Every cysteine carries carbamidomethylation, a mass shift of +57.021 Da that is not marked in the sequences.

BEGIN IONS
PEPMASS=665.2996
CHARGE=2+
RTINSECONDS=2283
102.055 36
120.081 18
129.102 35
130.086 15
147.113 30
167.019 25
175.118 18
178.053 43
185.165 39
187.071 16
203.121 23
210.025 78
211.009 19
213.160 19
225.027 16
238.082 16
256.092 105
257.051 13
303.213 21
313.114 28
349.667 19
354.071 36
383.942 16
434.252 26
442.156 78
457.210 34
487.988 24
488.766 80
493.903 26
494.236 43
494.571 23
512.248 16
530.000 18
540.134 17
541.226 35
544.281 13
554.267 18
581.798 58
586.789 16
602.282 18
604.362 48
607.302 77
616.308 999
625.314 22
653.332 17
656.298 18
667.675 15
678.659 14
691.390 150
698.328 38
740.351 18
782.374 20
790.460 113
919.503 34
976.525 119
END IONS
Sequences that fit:
- S[Phospho]GEGEVSGLMRK (98%)
Formula: C50H89N16O22PS
Monoisotopic mass: 1328.5796 Da
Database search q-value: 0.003
Fragment matches:
m/z 102.055: imm E
m/z 129.102: y1-H2O
m/z 130.086: y1-NH3
m/z 147.113: y1
m/z 187.071: int(GE)
m/z 225.027: b2
m/z 256.092: b3-H3PO4
m/z 303.213: y2
m/z 313.114: b4-H3PO4
m/z 354.071: b3
m/z 434.252: y3
m/z 442.156: b5-H3PO4
m/z 488.766: y9^2
m/z 540.134: b5
m/z 541.226: b6-H3PO4
m/z 544.281: y10-H2O^2
m/z 581.798: y11^2
m/z 604.362: y5
m/z 616.308: precursor-H3PO4^2
m/z 656.298: precursor-H2O^2
m/z 691.390: y6
m/z 790.460: y7
m/z 919.503: y8
m/z 976.525: y9

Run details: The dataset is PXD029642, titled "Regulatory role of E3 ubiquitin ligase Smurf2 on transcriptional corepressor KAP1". This sample is of Homo sapiens origin. Conditions of this sample: strain: HEK293T; material: cells; genotype: FLAG-KAP1 overexpression. The digest was prepared with trypsin. Acquired on Q Exactive with HCD.